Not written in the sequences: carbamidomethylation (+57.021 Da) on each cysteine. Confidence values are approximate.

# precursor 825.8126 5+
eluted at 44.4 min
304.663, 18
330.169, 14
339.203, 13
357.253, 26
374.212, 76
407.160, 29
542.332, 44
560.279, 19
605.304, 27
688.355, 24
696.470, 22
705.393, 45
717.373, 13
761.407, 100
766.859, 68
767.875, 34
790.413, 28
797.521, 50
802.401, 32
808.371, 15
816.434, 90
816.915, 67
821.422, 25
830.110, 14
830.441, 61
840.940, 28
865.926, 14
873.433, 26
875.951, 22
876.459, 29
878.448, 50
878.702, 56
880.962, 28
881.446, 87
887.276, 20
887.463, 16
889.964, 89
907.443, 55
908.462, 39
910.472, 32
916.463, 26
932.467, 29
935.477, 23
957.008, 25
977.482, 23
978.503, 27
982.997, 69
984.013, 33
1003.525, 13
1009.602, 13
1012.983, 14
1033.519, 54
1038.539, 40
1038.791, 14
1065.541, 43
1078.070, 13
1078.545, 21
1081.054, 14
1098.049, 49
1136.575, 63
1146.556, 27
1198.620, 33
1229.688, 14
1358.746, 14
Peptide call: M[Oxidation]LLADQGQSWKEEVVTVETWQEGSLKASCLYGQLPK (prob. 0.90)
Modified residues: oxidation on M1
Calculated mass: 4124.0235 Da
Precursor mass error: +0.8 ppm
Intensity explained: 50%
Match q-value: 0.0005
From protein: Glutathione S-transferase P (GSTP1, P09211)
Residues: 20-55
Observed mass: 4124.027 Da
Residues the ladder does not order: M1-L3, A4-D5, G7-E13, Q21-E22, G23-K26, C29-L30, G32-Q33, L34-K36
Interpreted peaks:
* 330.169 = int(TVE)
* 339.203 = int(QLP)
* 357.253 = y3
* 374.212 = b3
* 542.332 = y5
* 560.279 = b5
* 688.355 = y6-NH3
* 705.393 = y6
* 761.407 = y14(2+)
* 766.859 = b13(2+)
* 816.915 = y15-H2O(2+)
* 865.926 = b15(2+)
* 880.962 = y16-H2O(2+)
* 881.446 = y16-NH3(2+)
* 889.964 = y16(2+)
* 907.443 = b16-H2O(2+)
* 916.463 = b16(2+)
* 978.503 = y8
* 982.997 = y17(2+)
* 1033.519 = y18(2+)
* 1065.541 = y9
* 1098.049 = y19(2+)
* 1136.575 = y10
* 1146.556 = y30(3+)

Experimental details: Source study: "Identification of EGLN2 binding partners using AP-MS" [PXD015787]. Organism of origin: Homo sapiens. Conditions of this sample: material: cell lysate GST pull-down; extract: GST affinity purification, tryptic peptides. The peptides result from digestion with trypsin. Instrument = Q Exactive; fragmentation = HCD.